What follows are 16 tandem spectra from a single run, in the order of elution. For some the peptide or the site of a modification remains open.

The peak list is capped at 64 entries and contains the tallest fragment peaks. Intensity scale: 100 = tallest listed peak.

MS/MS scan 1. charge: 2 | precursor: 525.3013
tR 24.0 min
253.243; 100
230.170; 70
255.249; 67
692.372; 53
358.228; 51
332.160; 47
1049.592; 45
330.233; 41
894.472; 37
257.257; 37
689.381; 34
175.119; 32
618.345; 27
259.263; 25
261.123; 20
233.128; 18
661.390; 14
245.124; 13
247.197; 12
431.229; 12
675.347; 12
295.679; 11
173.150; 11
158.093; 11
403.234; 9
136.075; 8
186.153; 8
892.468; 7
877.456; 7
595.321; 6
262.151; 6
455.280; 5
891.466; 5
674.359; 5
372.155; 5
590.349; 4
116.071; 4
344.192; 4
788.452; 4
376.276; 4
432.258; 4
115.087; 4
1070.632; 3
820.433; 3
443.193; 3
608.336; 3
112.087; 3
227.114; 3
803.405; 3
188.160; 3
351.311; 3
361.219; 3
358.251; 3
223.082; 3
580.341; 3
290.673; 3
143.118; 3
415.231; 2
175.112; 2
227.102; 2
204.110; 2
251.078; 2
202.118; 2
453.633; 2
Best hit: (+229.16)-QPYAVSR (confidence 99%)
Mods: a TMT 6/10/11-plex tag on the N-terminus | Chemical formula: C44[13C]4H77N12[15N]O13
Fragment annotation:
112.087 → imm. R-NH3
136.075 → imm. Y
158.093 → y1-NH3
175.119 → y1
230.170 → cleaved tag
245.124 → y2-NH3
262.151 → y2
330.233 → a1
332.160 → internal PYA
344.192 → y3-NH3
358.228 → b1
361.219 → y3
415.231 → y4-NH3
431.229 → internal PYAV
432.258 → y4
455.280 → b2
590.349 → a3
595.321 → y5
618.345 → b3
661.390 → a4
674.359 → y6-H2O
675.347 → y6-NH3
689.381 → b4
692.372 → y6
788.452 → b5
1049.592 → parent

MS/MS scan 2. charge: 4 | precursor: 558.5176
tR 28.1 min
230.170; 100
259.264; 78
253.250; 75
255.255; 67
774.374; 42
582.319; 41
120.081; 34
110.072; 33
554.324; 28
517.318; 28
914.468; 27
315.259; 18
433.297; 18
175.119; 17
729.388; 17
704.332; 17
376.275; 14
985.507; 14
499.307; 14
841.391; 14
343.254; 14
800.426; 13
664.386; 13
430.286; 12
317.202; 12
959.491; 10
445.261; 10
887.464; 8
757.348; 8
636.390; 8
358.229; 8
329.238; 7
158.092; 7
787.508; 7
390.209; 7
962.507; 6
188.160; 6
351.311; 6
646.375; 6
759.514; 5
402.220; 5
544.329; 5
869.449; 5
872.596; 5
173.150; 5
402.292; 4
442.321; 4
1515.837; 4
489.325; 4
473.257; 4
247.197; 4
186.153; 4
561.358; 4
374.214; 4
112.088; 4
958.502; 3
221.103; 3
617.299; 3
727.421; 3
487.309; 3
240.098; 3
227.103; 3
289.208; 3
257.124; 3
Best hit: (+229.16)-SISFMQSNEHHSNEAQR (confidence 99%)
Mods: a TMT 6/10/11-plex tag on the N-terminus | Chemical formula: C89[13C]4H144N29[15N]O32S | Protein match: CBM20 domain-containing protein (KIW84_066600, A0A9D4WIK2) | Residues: 213-229
Fragment annotation:
110.072 → imm. H
112.088 → imm. R-NH3
120.081 → imm. F
158.092 → y1-NH3
175.119 → y1
230.170 → cleaved tag
289.208 → a1
317.202 → b1
374.214 → y3
402.292 → a2
430.286 → b2
489.325 → a3
499.307 → b3-H2O
517.318 → b3
617.299 → y5
636.390 → a4
646.375 → b4-H2O
664.386 → b4
704.332 → y6
841.391 → y7

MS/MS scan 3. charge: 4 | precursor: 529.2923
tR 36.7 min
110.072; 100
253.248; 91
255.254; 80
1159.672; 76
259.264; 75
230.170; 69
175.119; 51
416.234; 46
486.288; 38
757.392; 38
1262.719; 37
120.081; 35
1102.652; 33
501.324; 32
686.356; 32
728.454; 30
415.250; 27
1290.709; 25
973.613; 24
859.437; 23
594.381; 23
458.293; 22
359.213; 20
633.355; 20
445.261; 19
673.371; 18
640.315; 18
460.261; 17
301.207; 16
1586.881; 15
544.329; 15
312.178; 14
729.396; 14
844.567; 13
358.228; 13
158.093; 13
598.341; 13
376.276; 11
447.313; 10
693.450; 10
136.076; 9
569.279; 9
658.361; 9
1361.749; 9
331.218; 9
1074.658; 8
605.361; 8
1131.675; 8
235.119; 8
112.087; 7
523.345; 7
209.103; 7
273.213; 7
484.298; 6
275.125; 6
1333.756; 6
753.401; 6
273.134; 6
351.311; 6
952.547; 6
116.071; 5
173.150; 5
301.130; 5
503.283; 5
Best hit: (+229.16)-AVSK(+229.16)EEGMALAQEHR (confidence 99%)
Mods: a TMT 6/10/11-plex tag on the N-terminus and a TMT 6/10/11-plex tag on K4 | Chemical formula: C84[13C]8H154N24[15N]2O28S | Protein match: Ras- protein RABC2a, variant 2 (KIW84_064690, A0A9D4WCY3) | Residues: 145-159
Fragment annotation:
110.072 → imm. H
112.087 → imm. R-NH3
158.093 → y1-NH3
175.119 → y1
230.170 → cleaved tag
273.213 → a1
301.207 → b1
312.178 → y2
569.279 → y4
640.315 → y5
753.401 → y6
844.567 → b4
973.613 → b5
1074.658 → a6
1102.652 → b6
1131.675 → a7
1159.672 → b7
1262.719 → a8
1290.709 → b8
1333.756 → a9
1361.749 → b9
Probable second peptide in the scan: (+229.16)-QSVEADINGLRR (3+, m/z 529.63): y2 331.218, b2 445.261, y4 501.324, b3 544.329, b4 673.371, y6 728.454, b6 859.437

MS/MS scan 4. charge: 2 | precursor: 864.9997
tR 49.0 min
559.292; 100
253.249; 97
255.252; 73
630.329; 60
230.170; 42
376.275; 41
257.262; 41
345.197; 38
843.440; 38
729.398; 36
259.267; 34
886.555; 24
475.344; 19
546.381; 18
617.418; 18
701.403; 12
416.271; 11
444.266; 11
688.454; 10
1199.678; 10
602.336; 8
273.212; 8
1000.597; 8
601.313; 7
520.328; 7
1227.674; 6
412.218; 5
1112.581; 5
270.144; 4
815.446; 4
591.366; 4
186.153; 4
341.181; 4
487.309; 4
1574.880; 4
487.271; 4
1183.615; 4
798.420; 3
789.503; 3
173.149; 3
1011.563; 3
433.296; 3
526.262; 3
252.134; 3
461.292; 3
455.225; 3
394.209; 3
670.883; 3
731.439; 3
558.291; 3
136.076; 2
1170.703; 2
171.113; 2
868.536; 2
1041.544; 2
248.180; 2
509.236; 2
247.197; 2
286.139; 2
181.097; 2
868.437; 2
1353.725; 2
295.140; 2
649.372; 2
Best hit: (+229.16)-DVDAVNPTAAAVK(+229.16) (confidence 99%)
Mods: a TMT 6/10/11-plex tag on the N-terminus and a TMT 6/10/11-plex tag on K13 | Chemical formula: C70[13C]8H131N17[15N]2O24 | Protein match: Membrane steroid-binding protein 1 (KIW84_065398, A0A9D4WCW2) | Residues: 189-201
Fragment annotation:
171.113 → internal AV
230.170 → cleaved tag
252.134 → internal PTA-H2O
270.144 → internal PTA
286.139 → internal VDA
341.181 → internal PTAA
345.197 → b1
376.275 → y1
412.218 → internal VNPT
416.271 → a2
444.266 → b2
475.344 → y2
546.381 → y3
559.292 → b3
602.336 → a4
617.418 → y4
630.329 → b4
688.454 → y5
701.403 → a5
729.398 → b5
789.503 → y6
815.446 → a6
843.440 → b6
886.555 → y7
1000.597 → y8
1041.544 → b8
1112.581 → b9
1170.703 → y10
1183.615 → b10
1353.725 → b12

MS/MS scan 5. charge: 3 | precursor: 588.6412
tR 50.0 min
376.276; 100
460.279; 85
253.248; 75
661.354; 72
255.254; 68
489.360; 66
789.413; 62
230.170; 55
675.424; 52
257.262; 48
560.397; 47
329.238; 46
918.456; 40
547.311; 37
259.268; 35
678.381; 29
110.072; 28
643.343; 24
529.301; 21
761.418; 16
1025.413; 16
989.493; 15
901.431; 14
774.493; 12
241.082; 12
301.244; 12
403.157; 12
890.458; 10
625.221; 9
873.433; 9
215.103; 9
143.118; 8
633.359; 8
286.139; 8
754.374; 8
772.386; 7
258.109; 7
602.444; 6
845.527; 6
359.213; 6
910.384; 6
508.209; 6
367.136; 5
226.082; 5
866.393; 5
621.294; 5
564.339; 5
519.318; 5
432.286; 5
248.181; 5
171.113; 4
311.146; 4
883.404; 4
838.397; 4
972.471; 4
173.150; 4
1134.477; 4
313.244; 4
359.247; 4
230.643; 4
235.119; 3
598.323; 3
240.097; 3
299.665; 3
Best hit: [+229.1629]-EC[+45.9877]LSSDDHLIK[+229.1629] (confidence 90%)
Fragment annotation:
110.072 → imm. H
230.170 → cleaved tag
359.213 → b1
359.247 → y1-NH3
376.276 → y1
489.360 → y2
508.209 → b2
602.444 → y3
621.294 → b3
910.384 → b6
1025.413 → b7
Probable second peptide in the scan: (+229.16)-VMSNQEAVDAIK(+229.16) (3+, m/z 588.33): b2 460.279, b3 547.311, y3 560.397, b4 661.354, y4 675.424, y5 774.493, b5 789.413, y6 845.527, b6 918.456, b7 989.493

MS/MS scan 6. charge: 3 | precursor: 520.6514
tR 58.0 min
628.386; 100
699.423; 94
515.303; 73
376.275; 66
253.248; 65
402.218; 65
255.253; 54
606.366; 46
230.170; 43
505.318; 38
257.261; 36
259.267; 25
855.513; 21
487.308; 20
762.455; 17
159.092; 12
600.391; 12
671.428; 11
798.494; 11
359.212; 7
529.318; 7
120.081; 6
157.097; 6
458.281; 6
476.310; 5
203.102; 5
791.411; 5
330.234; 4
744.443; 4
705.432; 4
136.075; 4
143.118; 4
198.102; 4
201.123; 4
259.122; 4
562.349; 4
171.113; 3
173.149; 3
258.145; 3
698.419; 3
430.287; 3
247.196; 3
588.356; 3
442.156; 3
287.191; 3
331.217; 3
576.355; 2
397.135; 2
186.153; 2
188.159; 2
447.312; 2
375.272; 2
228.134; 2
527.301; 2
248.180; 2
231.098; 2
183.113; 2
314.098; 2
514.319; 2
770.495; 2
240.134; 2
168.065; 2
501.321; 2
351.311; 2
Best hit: (+229.16)-GDILAVGVTEK(+229.16) (confidence 99%)
Mods: a TMT 6/10/11-plex tag on the N-terminus and a TMT 6/10/11-plex tag on K11 | Chemical formula: C64[13C]8H124N14[15N]2O21 | Protein match: Cytosol aminopeptidase domain-containing protein (KIW84_040262, A0A9D4X719) | Residues: 85-95
Fragment annotation:
143.118 → internal AV-CO
157.097 → internal VG
171.113 → internal AV
183.113 → internal VT-H2O
201.123 → internal VT
203.102 → internal TE-CO
228.134 → internal AVG
230.170 → cleaved tag
231.098 → internal TE
240.134 → internal GVT-H2O
258.145 → internal GVT
287.191 → b1
376.275 → y1
402.218 → b2
487.308 → a3
505.318 → y2
514.319 → y8-H2O++
515.303 → b3
588.356 → y3-H2O
600.391 → a4
606.366 → y3
628.386 → b4
671.428 → a5
699.423 → b5
705.432 → y4
744.443 → y5-H2O
762.455 → y5
770.495 → a6
798.494 → b6
855.513 → b7

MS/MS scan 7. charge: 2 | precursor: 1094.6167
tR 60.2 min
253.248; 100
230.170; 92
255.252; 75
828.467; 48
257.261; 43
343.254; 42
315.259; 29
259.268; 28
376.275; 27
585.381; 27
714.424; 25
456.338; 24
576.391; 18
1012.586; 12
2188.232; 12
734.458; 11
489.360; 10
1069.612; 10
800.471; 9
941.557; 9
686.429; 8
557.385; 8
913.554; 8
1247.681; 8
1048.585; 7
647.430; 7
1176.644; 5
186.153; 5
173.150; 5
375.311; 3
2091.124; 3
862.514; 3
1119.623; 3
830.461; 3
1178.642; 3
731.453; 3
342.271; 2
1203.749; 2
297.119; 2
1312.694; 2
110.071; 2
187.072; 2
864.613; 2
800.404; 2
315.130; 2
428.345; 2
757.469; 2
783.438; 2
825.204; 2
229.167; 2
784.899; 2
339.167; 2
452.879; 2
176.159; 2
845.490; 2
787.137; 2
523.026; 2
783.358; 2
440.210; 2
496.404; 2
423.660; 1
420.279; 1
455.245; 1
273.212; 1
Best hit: (+229.16)-ILEENIAGAGEQSASLK(+229.16) (confidence 99%)
Mods: a TMT 6/10/11-plex tag on the N-terminus and a TMT 6/10/11-plex tag on K17 | Chemical formula: C89[13C]8H164N22[15N]2O32 | Protein match: Uncharacterized protein (KIW84_074098, A0A9D4VSV0) | Residues: 827-843
Fragment annotation:
187.072 → internal GE
230.170 → cleaved tag
297.119 → internal GEQ-H2O
315.130 → internal GEQ
315.259 → a1
343.254 → b1
376.275 → y1
428.345 → a2
456.338 → b2
489.360 → y2
557.385 → a3
576.391 → y3
585.381 → b3
647.430 → y4
686.429 → a4
714.424 → b4
734.458 → y5
800.471 → a5
828.467 → b5
845.490 → y6-NH3
862.514 → y6
913.554 → a6
941.557 → b6
1012.586 → b7
1048.585 → y8
1069.612 → b8
1119.623 → y9
1176.644 → y10
1247.681 → y11
2188.232 → parent

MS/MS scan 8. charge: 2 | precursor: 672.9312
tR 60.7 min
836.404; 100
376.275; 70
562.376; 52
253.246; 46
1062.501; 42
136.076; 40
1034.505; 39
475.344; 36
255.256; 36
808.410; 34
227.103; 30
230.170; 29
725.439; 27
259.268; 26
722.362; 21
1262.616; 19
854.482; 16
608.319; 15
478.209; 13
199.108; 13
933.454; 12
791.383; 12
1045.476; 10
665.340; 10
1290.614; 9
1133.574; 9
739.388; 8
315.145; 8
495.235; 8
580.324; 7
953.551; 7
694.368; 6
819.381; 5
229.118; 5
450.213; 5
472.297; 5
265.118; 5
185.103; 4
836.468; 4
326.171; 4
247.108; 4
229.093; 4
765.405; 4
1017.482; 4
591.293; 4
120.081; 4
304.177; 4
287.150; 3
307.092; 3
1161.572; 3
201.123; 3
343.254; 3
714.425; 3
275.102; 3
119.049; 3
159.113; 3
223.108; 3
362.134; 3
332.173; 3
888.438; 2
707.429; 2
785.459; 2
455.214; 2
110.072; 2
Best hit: (+229.16)-LELEAALK(+229.16) (confidence 90%)
Mods: a TMT 6/10/11-plex tag on the N-terminus and a TMT 6/10/11-plex tag on K8 | Chemical formula: C56[13C]8H111N11[15N]2O17 | Protein match: Uncharacterized protein (KIW84_074098, A0A9D4VSV0) | Residues: 1236-1243
Fragment annotation:
230.170 → cleaved tag
343.254 → b1
376.275 → y1
472.297 → b2
714.425 → b4
785.459 → b5

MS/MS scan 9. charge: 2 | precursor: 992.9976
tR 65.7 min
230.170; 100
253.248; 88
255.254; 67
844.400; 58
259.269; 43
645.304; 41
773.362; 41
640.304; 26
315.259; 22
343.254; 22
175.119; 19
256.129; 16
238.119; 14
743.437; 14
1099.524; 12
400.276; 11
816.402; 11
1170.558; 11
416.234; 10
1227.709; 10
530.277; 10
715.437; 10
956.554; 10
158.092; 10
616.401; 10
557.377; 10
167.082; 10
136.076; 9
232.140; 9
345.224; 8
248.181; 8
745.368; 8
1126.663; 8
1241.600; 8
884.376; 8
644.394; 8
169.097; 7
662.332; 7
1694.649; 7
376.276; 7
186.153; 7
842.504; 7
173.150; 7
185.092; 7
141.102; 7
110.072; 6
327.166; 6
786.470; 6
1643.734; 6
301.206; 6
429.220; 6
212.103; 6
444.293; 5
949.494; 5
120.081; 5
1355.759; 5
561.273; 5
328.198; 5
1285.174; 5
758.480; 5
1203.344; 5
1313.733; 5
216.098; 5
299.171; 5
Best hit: (+229.16)-LGPFAALSDEDSYQSR (confidence 99%)
Mods: a TMT 6/10/11-plex tag on the N-terminus | Chemical formula: C84[13C]4H134N21[15N]O30 | Protein match: Hydroxymethylglutaryl-CoA synthase (KIW84_025302, A0A9D4YIV0) | Residues: 283-298
Fragment annotation:
120.081 → imm. F
136.076 → imm. Y
158.092 → y1-NH3
175.119 → y1
230.170 → cleaved tag
315.259 → a1
343.254 → b1
400.276 → b2
616.401 → a4
640.304 → y5
644.394 → b4
715.437 → b5
758.480 → a6
786.470 → b6
884.376 → y7
Probable second peptide in the scan: (+229.16)-ADNDQAPSAAAPASQQTGLNVGELVIGR (3+, m/z 993.85): y2 232.140, y3 345.224, b2 416.234, y4 444.293, b3 530.277, y5 557.377, b4 645.304, y7 743.437, b5 773.362, y8 842.504, b6 844.400, y9 956.554, b9 1099.524, y11 1126.663, b10 1170.558, y12 1227.709, b11 1241.600, y13 1355.759

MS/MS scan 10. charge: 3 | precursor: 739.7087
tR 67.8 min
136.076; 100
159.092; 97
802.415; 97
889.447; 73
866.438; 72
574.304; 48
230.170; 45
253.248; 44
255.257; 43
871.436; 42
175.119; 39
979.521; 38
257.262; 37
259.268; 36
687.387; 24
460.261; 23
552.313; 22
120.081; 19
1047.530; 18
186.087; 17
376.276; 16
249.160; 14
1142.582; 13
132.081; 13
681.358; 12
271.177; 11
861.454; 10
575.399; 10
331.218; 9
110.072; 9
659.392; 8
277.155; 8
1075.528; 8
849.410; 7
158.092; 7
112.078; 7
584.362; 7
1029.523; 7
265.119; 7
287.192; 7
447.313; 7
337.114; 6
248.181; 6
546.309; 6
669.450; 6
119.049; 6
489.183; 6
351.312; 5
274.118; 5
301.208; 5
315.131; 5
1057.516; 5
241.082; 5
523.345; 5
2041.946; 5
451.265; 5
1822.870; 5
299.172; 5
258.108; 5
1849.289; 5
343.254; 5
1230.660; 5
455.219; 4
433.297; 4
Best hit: (+229.16)-TENLDSWYLGQETYIR (confidence 99%)
Mods: a TMT 6/10/11-plex tag on the N-terminus | Chemical formula: C97[13C]4H150N23[15N]O32 | Protein match: Monocopper oxidase-like protein sku5 (KIW84_042154, A0A9D4XCA5) | Residues: 516-531
Fragment annotation:
136.076 → imm. Y
158.092 → y1-NH3
159.092 → imm. W
175.119 → y1
186.087 → internal GQ
230.170 → cleaved tag
249.160 → internal YL-CO
258.108 → internal QE
265.119 → internal TY
271.177 → y2-NH3
274.118 → internal SW
277.155 → internal YL
299.172 → internal LGQ
315.131 → internal GQE
331.218 → b1
451.265 → y3
460.261 → b2
546.309 → a3
552.313 → y4
574.304 → b3
659.392 → a4
681.358 → y5
687.387 → b4
802.415 → b5
849.410 → y7-NH3
861.454 → a6
866.438 → y7
871.436 → b6-H2O
889.447 → b6
979.521 → y8
1047.530 → a7
1057.516 → b7-H2O
1075.528 → b7
1142.582 → y9

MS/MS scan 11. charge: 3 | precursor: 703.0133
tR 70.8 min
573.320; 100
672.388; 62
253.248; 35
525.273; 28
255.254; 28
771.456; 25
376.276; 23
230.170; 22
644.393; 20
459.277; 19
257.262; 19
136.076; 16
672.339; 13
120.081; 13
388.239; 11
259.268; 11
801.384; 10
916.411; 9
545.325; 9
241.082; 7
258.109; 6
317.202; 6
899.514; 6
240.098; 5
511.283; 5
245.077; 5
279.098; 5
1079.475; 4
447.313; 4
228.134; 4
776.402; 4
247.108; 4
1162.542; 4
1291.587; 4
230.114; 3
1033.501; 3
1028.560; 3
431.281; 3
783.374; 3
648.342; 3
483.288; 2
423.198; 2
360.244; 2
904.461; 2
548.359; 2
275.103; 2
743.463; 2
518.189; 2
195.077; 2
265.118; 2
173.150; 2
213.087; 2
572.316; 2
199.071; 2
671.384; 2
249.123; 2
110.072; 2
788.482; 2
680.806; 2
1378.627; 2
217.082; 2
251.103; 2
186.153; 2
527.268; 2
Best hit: [+229.1629]-SAANVVQEYDEFC[+45.9877]K[+229.1629] (confidence 90%)
Protein match: Poly [ADP-ribose] polymerase (KIW84_074439, A0A9D4VTX5) | Residues: 54-67
Fragment annotation:
120.081 → imm. F
136.076 → imm. Y
217.082 → internal DE-CO
228.134 → internal VQ
230.114 → internal QE-CO
230.170 → cleaved tag
240.098 → internal QE-H2O
245.077 → internal DE
251.103 → internal YD-CO
258.109 → internal QE
279.098 → internal YD
317.202 → b1
360.244 → a2
376.276 → y1
388.239 → b2
431.281 → a3
459.277 → b3
525.273 → y2
545.325 → a4
573.320 → b4
644.393 → a5
672.339 → y3
672.388 → b5
743.463 → a6
771.456 → b6
783.374 → y4-H2O
801.384 → y4
899.514 → b7
916.411 → y5
1028.560 → b8
1079.475 → y6

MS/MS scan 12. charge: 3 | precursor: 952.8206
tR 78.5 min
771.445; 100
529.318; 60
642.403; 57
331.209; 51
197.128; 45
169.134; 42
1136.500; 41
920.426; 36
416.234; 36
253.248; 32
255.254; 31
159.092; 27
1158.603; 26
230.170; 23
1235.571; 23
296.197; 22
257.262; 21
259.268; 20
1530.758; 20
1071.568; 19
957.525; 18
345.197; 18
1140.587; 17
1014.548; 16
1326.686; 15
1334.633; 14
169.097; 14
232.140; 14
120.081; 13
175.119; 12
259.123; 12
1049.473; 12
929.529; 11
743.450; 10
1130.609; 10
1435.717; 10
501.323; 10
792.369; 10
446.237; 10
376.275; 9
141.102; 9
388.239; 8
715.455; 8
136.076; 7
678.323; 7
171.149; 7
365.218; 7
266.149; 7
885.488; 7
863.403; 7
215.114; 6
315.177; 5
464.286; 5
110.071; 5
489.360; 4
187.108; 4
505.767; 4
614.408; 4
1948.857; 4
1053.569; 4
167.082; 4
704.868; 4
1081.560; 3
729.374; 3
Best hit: (+229.16)-DAILEWGGSPAPVVVSEGANTMDVGR (confidence 99%)
Mods: a TMT 6/10/11-plex tag on the N-terminus | Chemical formula: C121[13C]4H199N32[15N]O41S | Protein match: 2-hydroxyacyl-CoA lyase (KIW84_011343, A0A9D5BAV7) | Residues: 386-411
Fragment annotation:
141.102 → internal PA-CO
159.092 → imm. W
169.097 → internal PA
169.134 → internal PV-CO
175.119 → y1
187.108 → internal VS
197.128 → internal PV
215.114 → y2-NH3
230.170 → cleaved tag
232.140 → y2
266.149 → internal PAP
296.197 → internal PVV
331.209 → y3
345.197 → b1
365.218 → internal PAPV
388.239 → a2
416.234 → b2
446.237 → y4
464.286 → internal PAPVV
501.323 → a3
529.318 → b3
614.408 → a4
642.403 → b4
678.323 → y6
743.450 → a5
771.445 → b5
792.369 → y7
863.403 → y8
920.426 → y9
929.529 → a6
957.525 → b6
1014.548 → b7
1049.473 → y10
1071.568 → b8
1130.609 → a9
1136.500 → y11
1140.587 → b9-H2O
1158.603 → b9
1235.571 → y12
1326.686 → b11
1334.633 → y13
1530.758 → y15

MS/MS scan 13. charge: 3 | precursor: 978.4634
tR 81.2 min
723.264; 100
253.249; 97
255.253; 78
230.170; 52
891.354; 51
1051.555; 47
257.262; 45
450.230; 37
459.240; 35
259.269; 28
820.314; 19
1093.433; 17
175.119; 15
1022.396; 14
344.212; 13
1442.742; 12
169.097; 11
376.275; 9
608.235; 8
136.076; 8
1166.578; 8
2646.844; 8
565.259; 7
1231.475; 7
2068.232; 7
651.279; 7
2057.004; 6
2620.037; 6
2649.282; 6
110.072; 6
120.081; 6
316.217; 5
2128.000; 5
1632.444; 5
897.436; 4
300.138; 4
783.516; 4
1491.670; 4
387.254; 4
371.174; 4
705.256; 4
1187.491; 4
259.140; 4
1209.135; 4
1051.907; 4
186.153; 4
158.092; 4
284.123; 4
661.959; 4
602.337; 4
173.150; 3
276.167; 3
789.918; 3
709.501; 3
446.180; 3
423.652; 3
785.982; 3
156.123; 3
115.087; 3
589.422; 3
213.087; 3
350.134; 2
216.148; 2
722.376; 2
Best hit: [+229.1629]-NDC[+45.9877]DPAMALLGDYIDK[+229.1629]EDSSTR (confidence 90%)
Protein match: 26S proteasome non-ATPase regulatory subunit 2 homolog (KIW84_073756, A0A9D4VQC8) | Residues: 457-478
Fragment annotation:
136.076 → imm. Y
158.092 → y1-NH3
169.097 → internal PA
175.119 → y1
213.087 → internal DP
230.170 → cleaved tag
259.140 → y2-NH3
276.167 → y2
284.123 → internal DPA
300.138 → internal PAM
316.217 → a1
344.212 → b1
371.174 → internal PAMA
450.230 → y4
459.240 → b2
565.259 → y5
602.337 → internal DK[+229.1629]E
608.235 → b3
705.256 → b4-H2O
723.264 → b4
820.314 → b5
891.354 → b6
1022.396 → b7
1051.555 → y7
1093.433 → b8
1166.578 → y8
1442.742 → y10
1491.670 → b12

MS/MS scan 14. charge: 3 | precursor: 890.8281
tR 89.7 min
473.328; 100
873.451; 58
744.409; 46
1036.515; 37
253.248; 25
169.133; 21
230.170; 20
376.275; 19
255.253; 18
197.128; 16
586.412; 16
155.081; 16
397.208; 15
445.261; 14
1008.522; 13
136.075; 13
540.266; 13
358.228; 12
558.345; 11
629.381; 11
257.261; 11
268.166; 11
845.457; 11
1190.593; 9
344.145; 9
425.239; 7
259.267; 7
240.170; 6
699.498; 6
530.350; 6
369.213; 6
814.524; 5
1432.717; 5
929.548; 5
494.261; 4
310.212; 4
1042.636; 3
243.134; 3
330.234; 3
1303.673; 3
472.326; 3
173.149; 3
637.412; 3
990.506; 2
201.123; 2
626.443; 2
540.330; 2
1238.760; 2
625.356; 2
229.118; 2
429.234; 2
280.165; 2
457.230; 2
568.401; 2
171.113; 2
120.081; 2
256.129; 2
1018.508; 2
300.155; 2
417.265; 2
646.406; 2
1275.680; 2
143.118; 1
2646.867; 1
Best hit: (+229.16)-QSIADEYPGLEPVLDDILPK(+229.16) (confidence 99%)
Mods: a TMT 6/10/11-plex tag on the N-terminus and a TMT 6/10/11-plex tag on K20 | Chemical formula: C116[13C]8H198N24[15N]2O38 | Protein match: PUA domain-containing protein (KIW84_034784, A0A9D4XZI6) | Residues: 61-80
Fragment annotation:
136.075 → imm. Y
143.118 → internal GL-CO
155.081 → internal PG
169.133 → internal PV-CO
171.113 → internal GL
197.128 → internal PV
201.123 → internal SI
229.118 → internal LD
230.170 → cleaved tag
243.134 → internal LE
268.166 → internal PGL
300.155 → internal IAD
310.212 → internal PVL
330.234 → a1
344.145 → internal LDD
358.228 → b1
376.275 → y1
397.208 → internal PGLE
417.265 → a2
425.239 → internal PVLD
445.261 → b2
457.230 → internal LDDI
473.328 → y2
494.261 → internal PGLEP
530.350 → a3
540.266 → internal PVLDD
540.330 → b3-H2O
558.345 → b3
568.401 → y3-H2O
586.412 → y3
629.381 → b4
699.498 → y4
744.409 → b5
814.524 → y5
845.457 → a6
873.451 → b6
929.548 → y6
1008.522 → a7
1018.508 → b7-H2O
1036.515 → b7
1042.636 → y7
1190.593 → b9
1238.760 → y9
1275.680 → a10
1303.673 → b10
1432.717 → b11

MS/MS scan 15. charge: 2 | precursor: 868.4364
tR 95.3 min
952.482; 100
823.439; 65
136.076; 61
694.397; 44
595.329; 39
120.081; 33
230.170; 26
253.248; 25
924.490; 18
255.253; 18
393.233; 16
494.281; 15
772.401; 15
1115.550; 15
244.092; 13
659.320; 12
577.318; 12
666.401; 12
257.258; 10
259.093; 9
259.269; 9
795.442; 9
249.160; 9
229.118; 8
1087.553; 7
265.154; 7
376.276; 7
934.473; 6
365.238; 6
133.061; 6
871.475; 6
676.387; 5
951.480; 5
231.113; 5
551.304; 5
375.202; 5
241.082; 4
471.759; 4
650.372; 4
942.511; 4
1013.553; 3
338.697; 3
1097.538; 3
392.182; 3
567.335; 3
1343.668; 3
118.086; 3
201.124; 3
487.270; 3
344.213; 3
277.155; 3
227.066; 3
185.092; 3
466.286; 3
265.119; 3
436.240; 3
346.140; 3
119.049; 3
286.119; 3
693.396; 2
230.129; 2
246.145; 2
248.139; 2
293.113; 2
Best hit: (+229.16)-YTTVEEYLDQFV (confidence 99%)
Mods: a TMT 6/10/11-plex tag on the N-terminus | Chemical formula: C78[13C]4H119N14[15N]O26 | Protein match: Phenylcoumaran benzylic ether reductase Betv6 (KIW84_050533, A0A9D5ACK1) | Residues: 299-310
Fragment annotation:
118.086 → y1
120.081 → imm. F
136.076 → imm. Y
201.124 → internal TV
229.118 → internal VE
230.170 → cleaved tag
241.082 → internal EE-H2O
244.092 → internal DQ
249.160 → internal YL-CO
259.093 → internal EE
265.119 → internal EY-CO
265.154 → y2
277.155 → internal YL
293.113 → internal EY
365.238 → a1
375.202 → y3-H2O
392.182 → internal YLD
393.233 → b1
466.286 → a2
494.281 → b2
567.335 → a3
577.318 → b3-H2O
595.329 → b3
666.401 → a4
676.387 → b4-H2O
694.397 → b4
795.442 → a5
823.439 → b5
924.490 → a6
934.473 → b6-H2O
952.482 → b6
1087.553 → a7
1097.538 → b7-H2O
1115.550 → b7
1343.668 → b9

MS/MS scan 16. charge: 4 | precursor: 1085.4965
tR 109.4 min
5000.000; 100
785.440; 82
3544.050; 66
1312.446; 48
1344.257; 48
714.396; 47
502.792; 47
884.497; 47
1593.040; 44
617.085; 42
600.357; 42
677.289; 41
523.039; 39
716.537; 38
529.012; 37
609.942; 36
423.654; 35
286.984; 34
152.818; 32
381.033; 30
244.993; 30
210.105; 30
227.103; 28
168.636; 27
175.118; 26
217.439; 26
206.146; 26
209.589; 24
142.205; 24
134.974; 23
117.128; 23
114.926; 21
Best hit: [+229.1629]-AVAENAVQQSGSGSASDDLLDELC[+45.9877]C[+45.9877]NESLASEYLEMLR (confidence 60%)
Fragment annotation:
175.118 → y1
600.357 → b4
714.396 → b5
785.440 → b6
884.497 → b7

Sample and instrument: The sample material stems from Lathyrus oleraceus subsp. oleraceus. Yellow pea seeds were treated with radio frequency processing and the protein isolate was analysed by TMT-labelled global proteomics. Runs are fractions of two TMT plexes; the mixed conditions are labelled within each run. Conditions of this sample: material: seed protein isolate. Enzyme: trypsin. The mass spectrometer was Q Exactive.